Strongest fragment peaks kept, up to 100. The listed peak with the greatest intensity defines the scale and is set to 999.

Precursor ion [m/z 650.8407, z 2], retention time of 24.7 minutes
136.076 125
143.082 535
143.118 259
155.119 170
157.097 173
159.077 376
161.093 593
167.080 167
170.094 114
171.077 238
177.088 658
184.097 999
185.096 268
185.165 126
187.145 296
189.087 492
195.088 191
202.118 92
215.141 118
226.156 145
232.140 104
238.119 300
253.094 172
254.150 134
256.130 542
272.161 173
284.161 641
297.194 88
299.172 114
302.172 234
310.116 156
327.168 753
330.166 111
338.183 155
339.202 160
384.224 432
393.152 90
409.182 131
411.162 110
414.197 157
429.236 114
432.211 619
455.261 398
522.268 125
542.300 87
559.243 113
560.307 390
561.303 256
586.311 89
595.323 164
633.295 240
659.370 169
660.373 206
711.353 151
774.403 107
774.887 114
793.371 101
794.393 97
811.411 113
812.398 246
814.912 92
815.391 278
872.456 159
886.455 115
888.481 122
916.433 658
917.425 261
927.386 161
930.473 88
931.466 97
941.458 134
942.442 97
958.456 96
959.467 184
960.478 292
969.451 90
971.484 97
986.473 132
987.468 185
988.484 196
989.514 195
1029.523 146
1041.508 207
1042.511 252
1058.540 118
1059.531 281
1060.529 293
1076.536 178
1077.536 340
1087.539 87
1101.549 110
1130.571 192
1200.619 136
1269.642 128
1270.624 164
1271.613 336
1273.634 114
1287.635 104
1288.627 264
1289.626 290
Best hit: GITITNDK[Biotin]GR, tentative
Peak assignments:
143.118  a2
232.140  y2
254.150  b3-H2O
272.161  b3
586.311  y3
815.391  y5
916.433  y6
1029.523  y7
1130.571  y8

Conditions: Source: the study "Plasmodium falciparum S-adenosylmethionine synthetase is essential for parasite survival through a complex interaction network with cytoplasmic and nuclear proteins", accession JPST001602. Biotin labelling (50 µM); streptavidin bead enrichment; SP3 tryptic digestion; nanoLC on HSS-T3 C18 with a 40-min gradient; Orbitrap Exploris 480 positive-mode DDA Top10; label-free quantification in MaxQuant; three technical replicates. Sample details: organism: Plasmodium falciparum; strain: NF54; extract: streptavidin pull-down of biotinylated proteins; method: nanoLC-MS/MS Orbitrap Exploris 480 DDA positive mode. The proteins underwent trypsin digestion. The method of fragmentation was HCD.